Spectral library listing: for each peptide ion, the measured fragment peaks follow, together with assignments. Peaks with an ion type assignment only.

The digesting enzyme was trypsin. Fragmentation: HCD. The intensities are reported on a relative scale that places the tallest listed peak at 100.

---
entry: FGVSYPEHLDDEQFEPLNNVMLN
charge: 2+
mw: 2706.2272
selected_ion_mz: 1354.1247
peak_mz: [1793.773, 538.301, 439.228, 914.482, 1664.712, 325.189, 1517.654, 328.161, 246.144, 1030.498, 1116.499, 245.132, 669.340, 1260.545, 217.136, 1389.620, 917.410, 1059.485, 897.441, 2003.898, 476.248]
I: [100, 35, 33, 26, 20, 19, 18, 16, 15, 14, 13, 13, 12, 12, 12, 11, 10, 10, 9, 8, 7]
ion: ["b15", "internal PLNNV", "internal PLNN", "y8", "b14", "internal PLN", "b13", "internal NNV", "y2", "b9", "b19^2+", "internal ML", "internal PLNNVM", "b11", "internal ML-CO", "b12", "b8", "b18^2+", "y8-NH3", "b17", "y4"]
P(correct): 99%

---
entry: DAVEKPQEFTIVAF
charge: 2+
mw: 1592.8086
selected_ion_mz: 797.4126
peak_mz: [1127.538, 1145.542, 166.087, 237.124, 187.072, 1258.635, 573.279, 286.141, 897.437, 415.185, 171.113, 159.077, 215.139, 1044.503, 213.160, 258.145, 620.817, 449.221]
I: [100, 81, 53, 52, 51, 47, 38, 36, 32, 31, 30, 24, 23, 21, 21, 20, 14, 13]
ion: ["b10-H2O", "b10", "y1", "y2", "b2", "b11", "b10^2+", "b3", "b8", "b4", "internal AV", "a2", "internal TI", "b9", "internal IV", "a3", "b11-H2O^2+", "b8^2+"]
P(correct): 99%

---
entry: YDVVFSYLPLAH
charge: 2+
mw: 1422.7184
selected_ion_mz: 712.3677
peak_mz: [437.251, 279.097, 378.168, 156.077, 227.115, 947.494, 350.173, 282.179]
I: [100, 93, 51, 36, 30, 23, 16, 14]
ion: ["y4", "b2", "b3", "y1", "y2", "y8", "a3", "internal PLA"]
P(correct): 99%

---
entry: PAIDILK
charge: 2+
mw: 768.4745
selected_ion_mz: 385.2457
peak_mz: [86.097, 397.209, 672.431, 147.113, 141.102, 169.097, 129.102, 130.086, 300.157, 84.081, 260.197, 601.392, 510.294, 413.241, 342.203, 373.284, 488.310, 282.181, 482.298, 229.119, 201.124, 242.187]
I: [100, 73, 71, 67, 62, 52, 50, 44, 35, 34, 33, 32, 22, 21, 21, 20, 20, 13, 12, 9, 8, 6]
ion: ["immonium L/I", "b4", "y6", "y1", "a2", "b2", "y1-H2O", "y1-NH3", "internal AID", "immonium K-NH3", "y2", "y5", "b5", "internal AIDI", "internal IDI", "y3", "y4", "b3", "a5", "internal ID", "internal ID-CO", "y2-H2O"]
P(correct): 99%

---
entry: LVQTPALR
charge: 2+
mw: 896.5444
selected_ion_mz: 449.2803
peak_mz: [185.165, 685.401, 456.294, 557.343, 101.071, 228.651, 175.120, 667.390, 213.161, 334.201, 784.469, 341.217, 288.202]
I: [100, 92, 52, 36, 27, 24, 22, 19, 14, 14, 11, 8, 8]
ion: ["a2", "y6", "y4", "y5", "immonium Q", "y4^2+", "y1", "y6-H2O", "b2", "y6-H2O^2+", "y7", "b3", "y2"]
P(correct): 99%